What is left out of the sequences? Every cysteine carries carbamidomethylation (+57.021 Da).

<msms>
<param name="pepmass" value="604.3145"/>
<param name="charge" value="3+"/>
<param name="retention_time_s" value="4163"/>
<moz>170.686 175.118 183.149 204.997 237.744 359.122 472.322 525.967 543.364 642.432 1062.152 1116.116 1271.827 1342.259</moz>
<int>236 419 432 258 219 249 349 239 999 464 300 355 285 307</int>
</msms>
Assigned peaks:
y1	175.118
y4	472.322
y5	543.364
y6	642.432
b3	359.122
Ranking:
1. DDQPLADTANQVALAIR [0.90]
Mods: none; Theoretical neutral mass: 1809.9221 Da; Share of listed intensity explained: 49%; From protein: 5-methyltetrahydropteroyltriglutamate--homocysteine methyltransferase (metE, P9WK07); Residues: 572-588; Taxon: Mycobacterium tuberculosis; Stretches of unproven order: D1-Q3, P4-Q11, L14-I16

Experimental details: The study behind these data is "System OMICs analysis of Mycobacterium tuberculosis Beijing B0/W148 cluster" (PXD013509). The sample material stems from Mycobacterium tuberculosis. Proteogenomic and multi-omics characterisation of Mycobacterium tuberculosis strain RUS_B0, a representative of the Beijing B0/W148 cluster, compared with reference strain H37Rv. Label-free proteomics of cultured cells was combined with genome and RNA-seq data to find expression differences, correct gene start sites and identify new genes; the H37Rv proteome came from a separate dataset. Experimental condition: material: cells; medium: Middlebrook 7H9 with OADC; extract: whole-cell lysate, in-gel trypsin digest. Digestion enzyme: trypsin. Data acquired on Q Exactive.